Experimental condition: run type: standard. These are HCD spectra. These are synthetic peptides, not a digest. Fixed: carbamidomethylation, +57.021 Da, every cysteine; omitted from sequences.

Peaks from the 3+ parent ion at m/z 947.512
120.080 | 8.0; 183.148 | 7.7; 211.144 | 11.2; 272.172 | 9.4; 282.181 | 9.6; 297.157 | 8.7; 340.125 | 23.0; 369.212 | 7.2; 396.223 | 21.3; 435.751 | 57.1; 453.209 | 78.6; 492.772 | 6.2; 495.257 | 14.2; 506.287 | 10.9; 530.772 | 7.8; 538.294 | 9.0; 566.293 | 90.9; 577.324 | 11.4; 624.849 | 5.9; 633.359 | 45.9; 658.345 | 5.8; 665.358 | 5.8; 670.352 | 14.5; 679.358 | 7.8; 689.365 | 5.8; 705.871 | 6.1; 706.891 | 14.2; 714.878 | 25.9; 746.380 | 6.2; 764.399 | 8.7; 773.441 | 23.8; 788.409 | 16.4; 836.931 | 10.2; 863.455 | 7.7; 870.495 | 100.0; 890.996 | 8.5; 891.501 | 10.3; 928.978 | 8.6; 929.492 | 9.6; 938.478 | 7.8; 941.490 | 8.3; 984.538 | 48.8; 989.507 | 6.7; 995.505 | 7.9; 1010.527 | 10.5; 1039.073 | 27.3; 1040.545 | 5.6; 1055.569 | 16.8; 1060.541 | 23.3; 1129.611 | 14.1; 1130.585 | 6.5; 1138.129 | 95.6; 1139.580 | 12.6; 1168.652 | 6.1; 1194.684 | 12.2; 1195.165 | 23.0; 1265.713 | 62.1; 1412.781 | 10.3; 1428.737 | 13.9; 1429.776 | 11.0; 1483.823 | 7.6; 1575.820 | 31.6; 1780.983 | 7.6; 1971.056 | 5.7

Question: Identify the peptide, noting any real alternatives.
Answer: DSHLIPTPQAPSIAFPLANPPVAPHPR (prob. 99%)

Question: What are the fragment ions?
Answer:
| m/z | ion |
|---|---|
| 120.08 | imm(F) |
| 183.15 | internal-IP-CO |
| 211.14 | internal-IP |
| 272.17 | y2+ |
| 282.18 | internal-PLA |
| 297.16 | internal-PQA |
| 340.13 | b3+ |
| 369.21 | internal-APSI |
| 396.22 | internal-PLAN |
| 435.75 | y8++ |
| 453.21 | b4+ |
| 492.77 | y9++ |
| 495.26 | b9++ |
| 506.29 | y4+ |
| 530.77 | b10++ |
| 566.29 | b5+ |
| 577.32 | y5+ |
| 624.85 | y12-NH3++ |
| 633.36 | y12++ |
| 670.35 | b13-H2O++ |
| 679.36 | b13++ |
| 705.87 | b14-H2O++ |
| 706.89 | y13++ |
| 714.88 | b14++ |
| 746.38 | b7-H2O+ |
| 764.40 | b7+ |
| 773.44 | y7+ |
| 788.41 | b15++ |
| 836.93 | b16++ |
| 870.50 | y8+ |
| 891.00 | y17++ |
| 891.50 | y17++ isotope |
| 984.54 | y9+ |
| 989.51 | b9+ |
| 1039.07 | y20++ |
| 1055.57 | y10+ |
| 1060.54 | b10+ |
| 1129.61 | y22-NH3++ |
| 1138.13 | y22++ |
| 1139.58 | b11-H2O+ |
| 1168.65 | y11+ |
| 1265.71 | y12+ |
| 1412.78 | y13+ |
| 1428.74 | b14+ |
| 1483.82 | y14+ |
| 1575.82 | b15+ |
| 1780.98 | y17+ |

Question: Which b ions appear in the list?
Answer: b3, b4, b5, b7, b9, b10, b13, b14, b15 and b16.

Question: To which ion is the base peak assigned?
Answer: The ion y8+ accounts for m/z 870.495: the last 8 residues (PPVAPHPR), charge 1+.

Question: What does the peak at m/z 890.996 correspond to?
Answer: m/z 890.996, ion y17++, the last 17 residues (PSIAFPLANPPVAPHPR), charge 2+.

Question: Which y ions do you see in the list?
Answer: y2, y4, y5, y7, y8, y9, y10, y11, y12, y13, y14, y17, y20 and y22.